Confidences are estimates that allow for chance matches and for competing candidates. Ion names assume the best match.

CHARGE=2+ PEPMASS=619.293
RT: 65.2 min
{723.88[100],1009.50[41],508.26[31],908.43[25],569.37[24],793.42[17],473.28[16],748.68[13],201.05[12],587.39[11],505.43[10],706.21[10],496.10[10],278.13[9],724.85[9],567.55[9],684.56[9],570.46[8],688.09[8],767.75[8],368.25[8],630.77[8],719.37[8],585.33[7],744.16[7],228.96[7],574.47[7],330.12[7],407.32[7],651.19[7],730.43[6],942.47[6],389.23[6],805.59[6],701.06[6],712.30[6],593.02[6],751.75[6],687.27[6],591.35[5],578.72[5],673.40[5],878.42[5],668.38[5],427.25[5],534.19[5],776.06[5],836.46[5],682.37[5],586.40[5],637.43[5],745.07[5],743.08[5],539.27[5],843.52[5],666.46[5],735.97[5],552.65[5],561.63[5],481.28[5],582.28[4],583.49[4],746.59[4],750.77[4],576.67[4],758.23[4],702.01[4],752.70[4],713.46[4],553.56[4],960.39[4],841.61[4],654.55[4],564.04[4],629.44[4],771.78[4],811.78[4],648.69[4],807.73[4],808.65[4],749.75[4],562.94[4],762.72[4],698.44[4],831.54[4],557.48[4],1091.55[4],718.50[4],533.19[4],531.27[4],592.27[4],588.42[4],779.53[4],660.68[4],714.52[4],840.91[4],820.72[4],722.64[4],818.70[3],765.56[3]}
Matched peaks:
y2: 278.13
y4: 508.26
y6: 793.42
y7: 908.43
y8: 1009.50
y8^2: 505.43
b3: 330.12
b6: 730.43
b8: 960.39
b9: 1091.55
y3-18: 389.23
b4-18: 427.25
b6-18: 712.30
b8-18: 942.47
a2: 201.05
Top hit: DLTS[Formyl]WVTEMK
Posterior probability: 90%
Explained intensity: 25% | Bonds covered: 6 of 9 | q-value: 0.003

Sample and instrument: Species in the dataset: Mus musculus and Rattus norvegicus. Experimental condition: material: brain membrane fraction; treatment: control IgG affinity purification; method: Orbitrap Elite, CID top10. For digestion, trypsin was used. Fragmentation method: CID. Expect fragment mass errors of up to 0.5 m/z.